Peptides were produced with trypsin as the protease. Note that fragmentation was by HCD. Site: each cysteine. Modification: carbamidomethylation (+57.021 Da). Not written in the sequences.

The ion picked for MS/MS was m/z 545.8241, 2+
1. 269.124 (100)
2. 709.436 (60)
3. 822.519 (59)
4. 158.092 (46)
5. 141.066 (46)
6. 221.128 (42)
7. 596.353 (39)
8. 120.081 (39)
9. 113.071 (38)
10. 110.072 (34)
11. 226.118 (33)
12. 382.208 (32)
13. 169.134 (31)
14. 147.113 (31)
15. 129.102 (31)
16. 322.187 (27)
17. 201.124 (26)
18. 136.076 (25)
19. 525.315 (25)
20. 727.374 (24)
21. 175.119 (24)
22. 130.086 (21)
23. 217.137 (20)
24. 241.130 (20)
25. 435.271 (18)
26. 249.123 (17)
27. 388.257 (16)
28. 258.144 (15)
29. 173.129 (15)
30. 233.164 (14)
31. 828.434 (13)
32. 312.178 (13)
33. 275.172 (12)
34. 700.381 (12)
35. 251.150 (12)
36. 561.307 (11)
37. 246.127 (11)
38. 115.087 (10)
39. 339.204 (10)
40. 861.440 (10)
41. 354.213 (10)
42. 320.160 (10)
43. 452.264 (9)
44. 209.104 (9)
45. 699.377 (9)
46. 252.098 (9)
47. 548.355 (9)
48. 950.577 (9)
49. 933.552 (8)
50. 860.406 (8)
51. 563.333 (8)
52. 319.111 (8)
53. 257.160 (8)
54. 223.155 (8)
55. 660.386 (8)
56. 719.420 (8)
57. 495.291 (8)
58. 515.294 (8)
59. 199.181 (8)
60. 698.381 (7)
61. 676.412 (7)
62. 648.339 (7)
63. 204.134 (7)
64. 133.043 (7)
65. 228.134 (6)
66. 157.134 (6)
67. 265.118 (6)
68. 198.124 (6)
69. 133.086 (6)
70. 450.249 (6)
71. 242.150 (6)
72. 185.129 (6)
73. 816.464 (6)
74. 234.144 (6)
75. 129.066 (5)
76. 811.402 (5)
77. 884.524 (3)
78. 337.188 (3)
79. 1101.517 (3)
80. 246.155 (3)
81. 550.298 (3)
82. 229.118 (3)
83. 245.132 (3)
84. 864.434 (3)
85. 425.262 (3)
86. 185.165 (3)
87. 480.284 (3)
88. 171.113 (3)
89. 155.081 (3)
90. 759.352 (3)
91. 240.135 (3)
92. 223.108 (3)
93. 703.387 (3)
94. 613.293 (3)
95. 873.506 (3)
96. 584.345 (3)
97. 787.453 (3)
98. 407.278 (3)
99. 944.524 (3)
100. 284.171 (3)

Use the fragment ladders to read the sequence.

With m/z 545.8241 and charge 2+, the precursor has a neutral mass of 1089.634 Da.

y series, read from the C-terminus, beginning at water plus a proton (19.018):
y1 147.113: +128.095 = K
y2 275.172: +128.059 = Q
y3 388.257: +113.085 = L/I
y4 525.315: +137.058 = H
y5 596.353: +71.038 = A
y6 709.436: +113.083 = L/I
y7 822.519: +113.083 = L/I
y8 950.577: +128.058 = Q
Delta (MH+ - last y): 140.06 = P with the terminal +43.01

b series | from N-terminus | start H+ (1.007):
b1 141.066: +140.059 = P with the terminal +43.01
b2 269.124: +128.058 = Q
b3 382.208: +113.084 = L/I
b4 495.291: +113.083 = L/I
b6 703.387: +208.096 = possibly A + H (order not shown)
b7 816.464: +113.077 = L/I
b8 944.524: +128.060 = Q
From: last b ion; to: whole peptide (MH+ - H2O); difference: 128.11 = K

(carb)-PQIIAHIQK, calculated mass 1089.629 Da, is the peptide that was matched. These steps cannot tell L from I.

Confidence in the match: 99%
Peak labels:
immonium H	110.072
a1	113.071
y1-H2O	129.102
y1-NH3	130.086
b1	141.066
y1	147.113
internal IA-CO	157.134
internal IA	185.129
internal AH	209.104
internal HI-CO	223.155
a2	241.130
internal QI	242.150
internal HI	251.150
b2-NH3	252.098
y2-H2O	257.160
y2-NH3	258.144
b2	269.124
y2	275.172
internal IAH	322.187
a3	354.213
b3	382.208
y3	388.257
internal IIAH	435.271
internal AHIQ	450.249
b4	495.291
y4	525.315
y5	596.353
b6	703.387
y6	709.436
b7	816.464
y7	822.519
y8-NH3	933.552
b8	944.524
y8	950.577